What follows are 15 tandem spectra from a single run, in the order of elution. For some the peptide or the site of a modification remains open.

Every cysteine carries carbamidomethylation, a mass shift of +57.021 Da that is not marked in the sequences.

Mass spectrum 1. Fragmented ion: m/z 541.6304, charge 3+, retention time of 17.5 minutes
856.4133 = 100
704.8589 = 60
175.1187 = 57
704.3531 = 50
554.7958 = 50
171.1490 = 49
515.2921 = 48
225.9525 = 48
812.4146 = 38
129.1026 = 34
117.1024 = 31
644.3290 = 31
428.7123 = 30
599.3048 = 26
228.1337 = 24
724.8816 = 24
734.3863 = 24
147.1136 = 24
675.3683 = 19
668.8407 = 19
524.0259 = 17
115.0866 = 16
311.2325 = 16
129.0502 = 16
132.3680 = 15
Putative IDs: not identified

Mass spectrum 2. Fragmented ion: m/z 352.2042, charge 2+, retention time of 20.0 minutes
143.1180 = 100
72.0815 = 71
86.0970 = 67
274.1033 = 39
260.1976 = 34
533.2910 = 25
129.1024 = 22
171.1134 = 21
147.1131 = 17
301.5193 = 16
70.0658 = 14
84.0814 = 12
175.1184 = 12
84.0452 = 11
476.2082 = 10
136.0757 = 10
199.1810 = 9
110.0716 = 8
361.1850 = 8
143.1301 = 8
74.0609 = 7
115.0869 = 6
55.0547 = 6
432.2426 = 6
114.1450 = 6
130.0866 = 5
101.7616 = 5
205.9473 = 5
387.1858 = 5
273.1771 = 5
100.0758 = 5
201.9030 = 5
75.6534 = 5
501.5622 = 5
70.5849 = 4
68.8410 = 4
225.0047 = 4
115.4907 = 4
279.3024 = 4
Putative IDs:
* AVTDGLK	moderate, 75%
Interpreted peaks: a_2+ at 143.12, imm V at 72.08, imm L/I at 86.10, int. TDG at 274.10, y_2+ at 260.20, y_5+ at 533.29, y_1-H2O+ at 129.10, b_2+ at 171.11, y_1+ at 147.11, imm K-NH3 at 84.08, imm T at 74.06, y_4+ at 432.24, y_1-NH3+ at 130.09, b_4+ at 387.19

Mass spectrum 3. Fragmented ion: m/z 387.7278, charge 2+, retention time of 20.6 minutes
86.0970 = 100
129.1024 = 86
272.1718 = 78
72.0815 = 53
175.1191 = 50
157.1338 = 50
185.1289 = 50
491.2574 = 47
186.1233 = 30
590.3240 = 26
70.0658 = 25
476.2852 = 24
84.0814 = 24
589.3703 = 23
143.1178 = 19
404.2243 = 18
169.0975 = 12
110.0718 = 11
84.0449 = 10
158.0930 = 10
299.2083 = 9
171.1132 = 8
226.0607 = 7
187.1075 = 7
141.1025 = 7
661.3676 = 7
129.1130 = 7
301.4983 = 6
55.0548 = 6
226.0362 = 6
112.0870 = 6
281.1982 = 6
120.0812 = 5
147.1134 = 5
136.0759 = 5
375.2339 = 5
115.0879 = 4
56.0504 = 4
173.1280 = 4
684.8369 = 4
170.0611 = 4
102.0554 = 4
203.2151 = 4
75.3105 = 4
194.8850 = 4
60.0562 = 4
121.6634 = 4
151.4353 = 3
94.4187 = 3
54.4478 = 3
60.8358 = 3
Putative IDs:
* LAVSGATR	strong, 85%
Bond coverage: 5 of 7
Interpreted peaks: imm L/I at 86.10, imm V at 72.08, y_1+ at 175.12, a_2+ at 157.13, b_2+ at 185.13, y_5+ at 491.26, y_6+ at 590.32, int. AV-CO at 143.12, y_4+ at 404.22, int. VS-H2O at 169.10, y_1-NH3+ at 158.09, int. AV at 171.11, int. VS at 187.11, y_7+ at 661.37, imm R at 129.11, imm R-NH3 at 112.09

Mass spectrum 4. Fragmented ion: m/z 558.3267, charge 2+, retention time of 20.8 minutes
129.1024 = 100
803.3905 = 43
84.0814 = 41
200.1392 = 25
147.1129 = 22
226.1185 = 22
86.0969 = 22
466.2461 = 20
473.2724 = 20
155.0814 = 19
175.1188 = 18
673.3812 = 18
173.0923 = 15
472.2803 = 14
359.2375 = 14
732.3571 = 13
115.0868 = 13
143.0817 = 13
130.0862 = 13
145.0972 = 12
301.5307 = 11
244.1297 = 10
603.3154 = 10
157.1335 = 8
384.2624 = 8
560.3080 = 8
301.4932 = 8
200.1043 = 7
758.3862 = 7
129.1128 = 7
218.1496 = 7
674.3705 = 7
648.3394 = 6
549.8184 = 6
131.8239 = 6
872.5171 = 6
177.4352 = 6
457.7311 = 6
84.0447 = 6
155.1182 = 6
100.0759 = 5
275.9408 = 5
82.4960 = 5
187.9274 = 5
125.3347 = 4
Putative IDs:
* ATAAKLEAAAAK	strong, 95%
Bond coverage: 6 of 11
Interpreted peaks: y_1-H2O+ at 129.10, imm K-NH3 at 84.08, y_2-H2O+ at 200.14, y_1+ at 147.11, b_3-H2O+ at 226.12, imm L/I at 86.10, b_2-H2O+ at 155.08, y_7+ at 673.38, b_2+ at 173.09, y_10++ at 472.28, y_1-NH3+ at 130.09, a_2+ at 145.10, b_3+ at 244.13, y_6+ at 560.31, y_2+ at 218.15, p-NH3++ at 549.82, y_9+ at 872.52, imm E-H2O at 84.04
Probably co-isolated: LAKAEEDIAR [z=2] - y_1+ at 175.12, y_3+ at 359.24, b_4+ at 384.26, y_6+ at 732.36, y_7+ at 803.39

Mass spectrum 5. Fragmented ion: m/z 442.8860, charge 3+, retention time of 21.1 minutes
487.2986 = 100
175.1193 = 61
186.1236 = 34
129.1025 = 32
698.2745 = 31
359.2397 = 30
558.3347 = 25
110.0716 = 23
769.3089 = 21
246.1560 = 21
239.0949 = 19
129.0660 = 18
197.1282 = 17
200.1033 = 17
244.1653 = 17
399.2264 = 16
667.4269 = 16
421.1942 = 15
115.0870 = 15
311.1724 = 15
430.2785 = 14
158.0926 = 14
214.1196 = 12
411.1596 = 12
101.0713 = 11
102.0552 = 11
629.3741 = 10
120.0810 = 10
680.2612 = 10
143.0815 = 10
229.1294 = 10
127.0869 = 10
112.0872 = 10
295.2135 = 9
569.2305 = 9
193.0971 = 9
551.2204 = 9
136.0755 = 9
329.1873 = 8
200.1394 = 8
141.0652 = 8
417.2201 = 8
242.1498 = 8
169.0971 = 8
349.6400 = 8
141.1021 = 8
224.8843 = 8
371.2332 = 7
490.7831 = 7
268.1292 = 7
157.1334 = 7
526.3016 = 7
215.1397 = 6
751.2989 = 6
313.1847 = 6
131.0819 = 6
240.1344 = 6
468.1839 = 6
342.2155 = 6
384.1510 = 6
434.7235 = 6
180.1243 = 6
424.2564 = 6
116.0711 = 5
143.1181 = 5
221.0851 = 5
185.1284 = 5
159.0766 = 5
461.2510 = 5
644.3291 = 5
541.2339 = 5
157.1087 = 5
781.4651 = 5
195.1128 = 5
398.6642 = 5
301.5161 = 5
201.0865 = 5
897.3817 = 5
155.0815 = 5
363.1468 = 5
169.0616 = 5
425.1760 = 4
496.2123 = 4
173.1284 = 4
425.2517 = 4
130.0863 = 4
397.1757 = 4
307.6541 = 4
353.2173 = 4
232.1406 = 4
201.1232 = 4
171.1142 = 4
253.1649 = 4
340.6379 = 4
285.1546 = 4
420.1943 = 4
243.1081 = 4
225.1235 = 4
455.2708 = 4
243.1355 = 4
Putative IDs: no peptide assigned

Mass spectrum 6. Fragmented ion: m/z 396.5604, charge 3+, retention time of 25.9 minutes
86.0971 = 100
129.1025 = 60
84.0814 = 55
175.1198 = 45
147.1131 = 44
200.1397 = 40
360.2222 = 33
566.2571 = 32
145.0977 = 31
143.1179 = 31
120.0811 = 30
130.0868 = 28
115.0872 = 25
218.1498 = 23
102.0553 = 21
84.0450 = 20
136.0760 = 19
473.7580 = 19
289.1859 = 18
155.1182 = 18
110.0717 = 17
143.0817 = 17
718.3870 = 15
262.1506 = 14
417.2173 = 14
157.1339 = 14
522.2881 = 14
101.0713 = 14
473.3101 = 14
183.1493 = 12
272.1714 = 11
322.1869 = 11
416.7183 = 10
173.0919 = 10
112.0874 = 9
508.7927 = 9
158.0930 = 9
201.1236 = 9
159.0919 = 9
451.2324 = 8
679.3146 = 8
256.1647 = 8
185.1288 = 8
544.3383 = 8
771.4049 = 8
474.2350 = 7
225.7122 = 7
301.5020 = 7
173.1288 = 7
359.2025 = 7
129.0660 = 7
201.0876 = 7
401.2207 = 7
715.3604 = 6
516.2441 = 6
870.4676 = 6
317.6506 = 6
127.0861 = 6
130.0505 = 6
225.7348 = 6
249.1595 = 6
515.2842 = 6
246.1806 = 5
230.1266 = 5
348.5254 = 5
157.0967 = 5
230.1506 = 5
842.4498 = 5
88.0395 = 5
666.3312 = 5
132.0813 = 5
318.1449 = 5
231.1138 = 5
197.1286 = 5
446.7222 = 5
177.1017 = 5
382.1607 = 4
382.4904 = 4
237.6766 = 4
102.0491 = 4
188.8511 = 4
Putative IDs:
* GQLLSDTLAAAK	moderate, 80%
Interpreted peaks: imm L/I at 86.10, y_1-H2O+ at 129.10, imm K-NH3 at 84.08, y_1+ at 147.11, y_2-H2O+ at 200.14, y_4+ at 360.22, y_3++ at 145.10, y_1-NH3+ at 130.09, y_2+ at 218.15, imm Q-NH3 at 84.05, y_3+ at 289.19, imm Q at 101.07, y_5+ at 473.31, a_2+ at 158.09, y_2-NH3+ at 201.12, int. LAA at 256.16, b_7+ at 715.36, imm D at 88.04

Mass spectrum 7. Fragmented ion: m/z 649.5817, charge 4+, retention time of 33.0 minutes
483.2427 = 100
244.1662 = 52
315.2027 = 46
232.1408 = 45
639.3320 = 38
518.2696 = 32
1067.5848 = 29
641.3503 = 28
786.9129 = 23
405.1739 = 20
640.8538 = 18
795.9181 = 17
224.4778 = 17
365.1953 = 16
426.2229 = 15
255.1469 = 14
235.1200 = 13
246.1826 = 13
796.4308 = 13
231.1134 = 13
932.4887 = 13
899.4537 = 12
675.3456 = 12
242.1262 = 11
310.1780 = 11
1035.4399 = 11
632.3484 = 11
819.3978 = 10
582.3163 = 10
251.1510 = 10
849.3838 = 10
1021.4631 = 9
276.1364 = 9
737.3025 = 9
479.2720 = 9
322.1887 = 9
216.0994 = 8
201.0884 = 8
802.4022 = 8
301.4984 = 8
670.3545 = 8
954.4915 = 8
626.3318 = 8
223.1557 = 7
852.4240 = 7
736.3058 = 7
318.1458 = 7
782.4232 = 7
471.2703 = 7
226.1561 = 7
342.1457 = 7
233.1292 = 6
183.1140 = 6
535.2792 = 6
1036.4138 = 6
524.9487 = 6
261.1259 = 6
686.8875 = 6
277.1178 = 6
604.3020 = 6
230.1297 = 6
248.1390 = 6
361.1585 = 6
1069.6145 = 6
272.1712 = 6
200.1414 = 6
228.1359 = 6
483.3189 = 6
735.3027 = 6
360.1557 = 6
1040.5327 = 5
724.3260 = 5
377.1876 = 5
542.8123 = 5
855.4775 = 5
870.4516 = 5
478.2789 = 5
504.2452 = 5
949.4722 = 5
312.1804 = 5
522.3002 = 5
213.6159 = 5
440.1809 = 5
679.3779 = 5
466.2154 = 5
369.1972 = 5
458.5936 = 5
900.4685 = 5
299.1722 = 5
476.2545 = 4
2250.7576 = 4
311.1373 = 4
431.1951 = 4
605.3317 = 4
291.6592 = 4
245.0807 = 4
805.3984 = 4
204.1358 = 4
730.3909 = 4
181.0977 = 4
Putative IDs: no confident match

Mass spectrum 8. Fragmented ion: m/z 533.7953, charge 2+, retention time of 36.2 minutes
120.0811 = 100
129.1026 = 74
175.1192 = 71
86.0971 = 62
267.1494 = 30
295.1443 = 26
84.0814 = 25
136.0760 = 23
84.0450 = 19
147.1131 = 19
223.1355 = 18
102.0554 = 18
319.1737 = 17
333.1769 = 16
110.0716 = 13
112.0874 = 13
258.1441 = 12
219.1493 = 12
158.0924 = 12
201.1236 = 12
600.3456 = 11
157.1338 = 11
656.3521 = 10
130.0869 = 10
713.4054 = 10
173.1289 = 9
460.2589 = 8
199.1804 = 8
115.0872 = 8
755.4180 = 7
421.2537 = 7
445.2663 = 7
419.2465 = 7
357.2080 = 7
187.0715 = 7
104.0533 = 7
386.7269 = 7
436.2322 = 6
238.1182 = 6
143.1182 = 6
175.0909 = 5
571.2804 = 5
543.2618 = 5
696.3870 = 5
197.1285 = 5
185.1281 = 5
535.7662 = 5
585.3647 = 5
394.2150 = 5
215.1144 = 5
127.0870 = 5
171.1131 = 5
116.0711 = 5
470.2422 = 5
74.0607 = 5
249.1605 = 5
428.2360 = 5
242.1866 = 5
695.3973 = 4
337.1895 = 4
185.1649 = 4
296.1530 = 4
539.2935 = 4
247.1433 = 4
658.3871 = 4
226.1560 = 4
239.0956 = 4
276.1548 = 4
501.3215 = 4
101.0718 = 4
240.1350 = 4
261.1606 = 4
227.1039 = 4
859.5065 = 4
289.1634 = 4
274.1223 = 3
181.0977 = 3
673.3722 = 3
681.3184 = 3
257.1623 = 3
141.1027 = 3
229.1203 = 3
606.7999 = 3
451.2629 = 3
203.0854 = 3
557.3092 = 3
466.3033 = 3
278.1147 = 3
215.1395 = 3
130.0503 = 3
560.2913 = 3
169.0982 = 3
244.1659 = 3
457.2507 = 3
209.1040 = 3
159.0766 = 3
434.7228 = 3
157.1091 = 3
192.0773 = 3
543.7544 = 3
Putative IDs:
* FFVIDNRR	strong, 90%
Bond coverage: 6 of 7
Interpreted peaks: imm F at 120.08, y_1+ at 175.12, imm L/I at 86.10, a_2+ at 267.15, b_2+ at 295.14, imm R-NH3 at 112.09, y_1-NH3+ at 158.09, y_5-NH3+ at 656.35, y_7++ at 460.26, y_6-NH3+ at 755.42, y_3+ at 445.27, y_6++ at 386.73, y_4-NH3+ at 543.26, b_3+ at 394.22, y_3-NH3+ at 428.24, y_5++ at 337.19, y_5+ at 673.37, y_4+ at 560.29, y_1-H2O+ at 157.11

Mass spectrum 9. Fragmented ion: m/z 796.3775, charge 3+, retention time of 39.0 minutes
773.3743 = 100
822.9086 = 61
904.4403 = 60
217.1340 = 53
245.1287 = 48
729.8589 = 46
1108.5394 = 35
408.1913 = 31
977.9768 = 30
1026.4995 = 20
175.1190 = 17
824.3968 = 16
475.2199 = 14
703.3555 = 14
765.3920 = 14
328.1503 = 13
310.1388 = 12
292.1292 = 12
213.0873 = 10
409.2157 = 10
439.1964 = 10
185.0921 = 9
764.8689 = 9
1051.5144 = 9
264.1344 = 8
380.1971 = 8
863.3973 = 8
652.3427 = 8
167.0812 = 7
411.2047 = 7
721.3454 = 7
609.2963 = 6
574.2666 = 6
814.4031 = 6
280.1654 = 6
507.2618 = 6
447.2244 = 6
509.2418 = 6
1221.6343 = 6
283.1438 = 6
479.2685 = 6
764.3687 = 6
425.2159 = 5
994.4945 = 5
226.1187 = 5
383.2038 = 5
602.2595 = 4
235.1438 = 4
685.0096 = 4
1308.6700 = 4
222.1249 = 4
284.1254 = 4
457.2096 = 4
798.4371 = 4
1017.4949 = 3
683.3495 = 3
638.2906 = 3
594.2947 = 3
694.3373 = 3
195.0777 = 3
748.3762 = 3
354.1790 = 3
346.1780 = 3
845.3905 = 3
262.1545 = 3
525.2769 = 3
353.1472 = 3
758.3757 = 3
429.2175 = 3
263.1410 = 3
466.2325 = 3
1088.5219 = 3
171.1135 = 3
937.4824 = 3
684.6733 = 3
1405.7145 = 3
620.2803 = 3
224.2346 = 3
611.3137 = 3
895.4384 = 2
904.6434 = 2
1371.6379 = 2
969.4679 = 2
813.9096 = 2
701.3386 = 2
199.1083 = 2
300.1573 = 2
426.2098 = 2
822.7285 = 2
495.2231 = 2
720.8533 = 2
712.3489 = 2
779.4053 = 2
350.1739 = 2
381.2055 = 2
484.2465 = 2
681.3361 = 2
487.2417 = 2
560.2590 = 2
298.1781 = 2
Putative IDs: none found

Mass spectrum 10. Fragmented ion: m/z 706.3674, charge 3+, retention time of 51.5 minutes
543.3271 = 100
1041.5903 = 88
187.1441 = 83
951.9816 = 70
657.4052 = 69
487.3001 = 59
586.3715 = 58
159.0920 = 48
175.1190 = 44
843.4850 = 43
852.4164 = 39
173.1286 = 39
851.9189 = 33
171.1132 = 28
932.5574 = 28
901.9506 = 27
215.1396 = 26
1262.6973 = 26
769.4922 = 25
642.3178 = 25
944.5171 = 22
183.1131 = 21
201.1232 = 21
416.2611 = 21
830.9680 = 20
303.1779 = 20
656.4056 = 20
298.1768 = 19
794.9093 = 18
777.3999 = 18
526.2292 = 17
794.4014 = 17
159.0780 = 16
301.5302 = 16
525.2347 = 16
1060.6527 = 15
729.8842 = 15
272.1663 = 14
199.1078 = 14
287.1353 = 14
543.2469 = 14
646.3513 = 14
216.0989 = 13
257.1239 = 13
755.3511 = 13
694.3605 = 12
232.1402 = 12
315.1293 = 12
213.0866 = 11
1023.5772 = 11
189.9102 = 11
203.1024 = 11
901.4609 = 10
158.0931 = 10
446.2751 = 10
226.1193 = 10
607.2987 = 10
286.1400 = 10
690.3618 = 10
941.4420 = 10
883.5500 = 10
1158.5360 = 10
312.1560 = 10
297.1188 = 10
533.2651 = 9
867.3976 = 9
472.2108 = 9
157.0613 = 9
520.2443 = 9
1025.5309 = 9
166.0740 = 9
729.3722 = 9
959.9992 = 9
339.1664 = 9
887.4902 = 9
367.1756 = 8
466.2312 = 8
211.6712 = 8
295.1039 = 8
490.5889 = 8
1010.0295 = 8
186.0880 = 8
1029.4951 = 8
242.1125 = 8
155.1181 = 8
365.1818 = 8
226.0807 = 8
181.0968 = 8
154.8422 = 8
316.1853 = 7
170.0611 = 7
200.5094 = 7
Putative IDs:
* TLTVDEASAARDAAVALASER	strong, 90%
Bond coverage: 9 of 20
Interpreted peaks: a_2+ at 187.14, y_19++ at 951.98, y_1+ at 175.12, y_17++ isotope at 852.42, y_17++ at 851.92, b_2+ at 215.14, b_13-H2O++ at 642.32, b_3-H2O+ at 298.18, y_16++ isotope at 794.91, y_16++ at 794.40, y_15++ at 729.88, y_2-NH3+ at 287.14, y_6+ at 646.35, y_14++ at 694.36, y_18++ at 901.46, y_1-NH3+ at 158.09, b_12-NH3++ at 607.30, b_10-H2O+ at 941.44, y_9+ at 887.49, b_3+ at 316.19

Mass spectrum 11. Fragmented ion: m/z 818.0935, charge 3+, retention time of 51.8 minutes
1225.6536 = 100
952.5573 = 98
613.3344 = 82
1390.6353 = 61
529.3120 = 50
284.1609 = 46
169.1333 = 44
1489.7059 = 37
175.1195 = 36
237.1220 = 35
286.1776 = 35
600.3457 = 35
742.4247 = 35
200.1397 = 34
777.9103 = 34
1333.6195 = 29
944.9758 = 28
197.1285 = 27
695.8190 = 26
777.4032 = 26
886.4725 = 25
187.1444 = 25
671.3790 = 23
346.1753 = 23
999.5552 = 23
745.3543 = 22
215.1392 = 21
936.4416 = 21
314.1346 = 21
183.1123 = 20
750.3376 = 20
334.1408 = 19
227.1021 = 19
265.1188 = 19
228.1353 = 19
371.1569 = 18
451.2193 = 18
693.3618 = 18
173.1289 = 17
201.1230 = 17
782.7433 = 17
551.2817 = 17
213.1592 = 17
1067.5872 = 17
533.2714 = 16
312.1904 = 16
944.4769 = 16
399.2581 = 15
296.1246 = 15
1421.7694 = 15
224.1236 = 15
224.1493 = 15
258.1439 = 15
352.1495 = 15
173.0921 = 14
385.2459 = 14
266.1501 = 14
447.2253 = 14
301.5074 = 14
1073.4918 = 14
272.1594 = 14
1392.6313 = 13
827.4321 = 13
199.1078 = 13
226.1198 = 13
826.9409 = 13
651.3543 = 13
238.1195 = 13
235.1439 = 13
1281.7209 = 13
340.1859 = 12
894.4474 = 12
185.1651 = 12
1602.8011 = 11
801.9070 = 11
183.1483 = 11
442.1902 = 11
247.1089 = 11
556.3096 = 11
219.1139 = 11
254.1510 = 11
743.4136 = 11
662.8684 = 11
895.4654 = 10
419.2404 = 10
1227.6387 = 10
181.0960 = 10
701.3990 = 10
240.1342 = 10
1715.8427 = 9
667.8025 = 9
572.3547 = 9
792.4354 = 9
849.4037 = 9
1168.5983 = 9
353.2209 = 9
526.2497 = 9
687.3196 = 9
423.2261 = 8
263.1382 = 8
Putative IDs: unknown

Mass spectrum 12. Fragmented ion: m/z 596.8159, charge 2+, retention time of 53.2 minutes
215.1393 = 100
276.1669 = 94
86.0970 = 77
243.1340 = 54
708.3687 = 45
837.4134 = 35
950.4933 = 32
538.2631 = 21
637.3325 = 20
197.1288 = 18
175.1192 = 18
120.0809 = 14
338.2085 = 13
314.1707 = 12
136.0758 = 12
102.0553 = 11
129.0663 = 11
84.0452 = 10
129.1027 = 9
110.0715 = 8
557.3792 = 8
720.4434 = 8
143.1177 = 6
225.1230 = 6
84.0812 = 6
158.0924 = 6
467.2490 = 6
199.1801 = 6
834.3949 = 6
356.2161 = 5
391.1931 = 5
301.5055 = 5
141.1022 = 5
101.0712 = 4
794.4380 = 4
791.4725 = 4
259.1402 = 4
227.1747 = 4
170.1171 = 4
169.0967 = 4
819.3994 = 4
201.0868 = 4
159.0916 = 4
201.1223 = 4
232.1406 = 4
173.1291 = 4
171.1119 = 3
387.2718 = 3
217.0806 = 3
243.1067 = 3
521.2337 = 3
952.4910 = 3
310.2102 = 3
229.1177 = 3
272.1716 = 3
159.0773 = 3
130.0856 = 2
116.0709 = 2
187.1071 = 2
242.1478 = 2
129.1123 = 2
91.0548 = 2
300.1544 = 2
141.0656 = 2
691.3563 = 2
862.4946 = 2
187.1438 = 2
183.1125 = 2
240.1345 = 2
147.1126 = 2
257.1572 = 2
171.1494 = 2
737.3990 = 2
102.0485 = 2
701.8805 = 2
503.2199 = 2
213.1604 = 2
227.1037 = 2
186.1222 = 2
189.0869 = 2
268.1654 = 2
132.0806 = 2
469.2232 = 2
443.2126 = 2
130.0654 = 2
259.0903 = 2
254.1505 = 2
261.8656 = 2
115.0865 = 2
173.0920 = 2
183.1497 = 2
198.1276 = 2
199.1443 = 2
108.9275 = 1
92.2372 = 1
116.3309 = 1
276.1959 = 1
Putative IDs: unidentified

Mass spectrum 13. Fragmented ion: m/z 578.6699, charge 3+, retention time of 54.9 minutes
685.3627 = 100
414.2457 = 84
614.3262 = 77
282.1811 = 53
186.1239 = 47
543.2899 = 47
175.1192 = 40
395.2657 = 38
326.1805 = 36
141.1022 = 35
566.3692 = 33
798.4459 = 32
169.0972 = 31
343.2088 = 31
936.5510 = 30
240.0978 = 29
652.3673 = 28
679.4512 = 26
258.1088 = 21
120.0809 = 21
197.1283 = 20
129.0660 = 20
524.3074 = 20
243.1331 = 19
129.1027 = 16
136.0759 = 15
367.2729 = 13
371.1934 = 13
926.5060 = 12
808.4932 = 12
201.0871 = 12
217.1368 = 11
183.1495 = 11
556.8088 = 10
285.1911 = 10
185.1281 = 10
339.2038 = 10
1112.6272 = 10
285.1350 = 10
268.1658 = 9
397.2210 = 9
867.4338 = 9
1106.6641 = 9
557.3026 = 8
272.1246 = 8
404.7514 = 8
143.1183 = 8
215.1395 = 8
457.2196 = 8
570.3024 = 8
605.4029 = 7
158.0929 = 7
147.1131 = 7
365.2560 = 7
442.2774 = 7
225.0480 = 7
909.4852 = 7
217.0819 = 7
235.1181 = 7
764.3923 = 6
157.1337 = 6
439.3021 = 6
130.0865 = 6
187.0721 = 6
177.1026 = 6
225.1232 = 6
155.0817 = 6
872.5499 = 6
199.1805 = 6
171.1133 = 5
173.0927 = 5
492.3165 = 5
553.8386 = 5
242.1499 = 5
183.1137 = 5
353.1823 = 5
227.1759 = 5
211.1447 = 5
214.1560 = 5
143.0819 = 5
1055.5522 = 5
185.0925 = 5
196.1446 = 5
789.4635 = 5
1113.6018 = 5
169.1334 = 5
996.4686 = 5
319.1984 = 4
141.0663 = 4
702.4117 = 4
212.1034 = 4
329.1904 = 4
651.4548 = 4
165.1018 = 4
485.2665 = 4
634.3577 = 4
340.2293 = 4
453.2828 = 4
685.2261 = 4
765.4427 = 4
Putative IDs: not identified

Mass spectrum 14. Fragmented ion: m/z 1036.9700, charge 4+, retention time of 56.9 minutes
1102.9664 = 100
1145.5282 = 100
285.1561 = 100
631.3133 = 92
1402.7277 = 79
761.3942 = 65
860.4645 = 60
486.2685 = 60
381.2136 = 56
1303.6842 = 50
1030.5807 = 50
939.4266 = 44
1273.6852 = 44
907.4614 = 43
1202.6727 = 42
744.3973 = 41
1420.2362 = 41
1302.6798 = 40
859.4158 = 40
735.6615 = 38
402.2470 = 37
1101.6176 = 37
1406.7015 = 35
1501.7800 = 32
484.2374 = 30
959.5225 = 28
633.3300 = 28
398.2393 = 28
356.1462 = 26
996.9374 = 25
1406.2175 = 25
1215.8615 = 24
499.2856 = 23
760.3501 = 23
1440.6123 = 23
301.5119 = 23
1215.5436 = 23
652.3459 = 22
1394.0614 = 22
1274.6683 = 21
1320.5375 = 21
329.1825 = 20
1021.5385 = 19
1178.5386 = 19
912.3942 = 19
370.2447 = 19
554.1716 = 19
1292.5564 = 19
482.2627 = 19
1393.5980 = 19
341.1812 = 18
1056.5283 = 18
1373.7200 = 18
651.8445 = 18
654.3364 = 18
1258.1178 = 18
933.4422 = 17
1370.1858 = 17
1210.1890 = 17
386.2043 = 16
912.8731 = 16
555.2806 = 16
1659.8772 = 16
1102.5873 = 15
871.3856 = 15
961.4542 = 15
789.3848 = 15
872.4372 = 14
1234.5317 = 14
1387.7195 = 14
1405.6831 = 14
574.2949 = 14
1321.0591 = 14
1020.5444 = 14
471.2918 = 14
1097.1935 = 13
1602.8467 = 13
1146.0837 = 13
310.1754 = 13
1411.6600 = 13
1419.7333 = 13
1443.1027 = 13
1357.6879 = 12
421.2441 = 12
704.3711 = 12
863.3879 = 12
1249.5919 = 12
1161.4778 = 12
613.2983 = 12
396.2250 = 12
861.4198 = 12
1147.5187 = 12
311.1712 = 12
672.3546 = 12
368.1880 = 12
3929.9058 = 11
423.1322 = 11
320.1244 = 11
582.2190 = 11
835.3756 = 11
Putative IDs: unidentified

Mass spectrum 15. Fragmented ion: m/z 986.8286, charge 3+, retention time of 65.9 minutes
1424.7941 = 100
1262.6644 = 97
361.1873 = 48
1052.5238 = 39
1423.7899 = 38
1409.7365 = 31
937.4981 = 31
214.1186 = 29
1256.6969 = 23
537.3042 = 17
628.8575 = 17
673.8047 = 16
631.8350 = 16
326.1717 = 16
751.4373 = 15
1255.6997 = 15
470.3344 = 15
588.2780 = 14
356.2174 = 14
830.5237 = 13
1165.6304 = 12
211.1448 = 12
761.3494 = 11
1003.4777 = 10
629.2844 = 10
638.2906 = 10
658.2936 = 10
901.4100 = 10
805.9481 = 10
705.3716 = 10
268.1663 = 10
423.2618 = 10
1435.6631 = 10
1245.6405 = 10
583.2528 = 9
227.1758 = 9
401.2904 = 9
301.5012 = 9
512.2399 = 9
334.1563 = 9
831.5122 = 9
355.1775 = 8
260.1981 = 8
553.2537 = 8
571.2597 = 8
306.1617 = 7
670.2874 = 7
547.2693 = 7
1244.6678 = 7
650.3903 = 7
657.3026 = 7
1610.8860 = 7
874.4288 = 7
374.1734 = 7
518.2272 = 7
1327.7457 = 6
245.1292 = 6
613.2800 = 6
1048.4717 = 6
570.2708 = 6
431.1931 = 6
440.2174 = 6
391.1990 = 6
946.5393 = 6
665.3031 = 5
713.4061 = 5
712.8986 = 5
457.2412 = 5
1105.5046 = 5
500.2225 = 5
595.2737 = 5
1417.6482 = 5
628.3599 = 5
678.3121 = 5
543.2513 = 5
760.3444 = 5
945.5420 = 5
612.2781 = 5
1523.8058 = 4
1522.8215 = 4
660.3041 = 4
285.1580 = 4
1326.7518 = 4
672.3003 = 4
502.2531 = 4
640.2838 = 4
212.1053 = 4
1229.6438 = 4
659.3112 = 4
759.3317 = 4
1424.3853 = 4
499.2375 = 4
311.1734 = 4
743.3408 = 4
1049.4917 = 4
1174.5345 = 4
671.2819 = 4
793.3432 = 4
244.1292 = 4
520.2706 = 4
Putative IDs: unidentified

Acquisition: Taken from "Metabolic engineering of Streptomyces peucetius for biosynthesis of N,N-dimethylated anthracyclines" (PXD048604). The sample comes from Streptomyces peucetius subsp. caesius. Proteolysis: trypsin. Data were collected with HCD fragmentation on Q Exactive HF.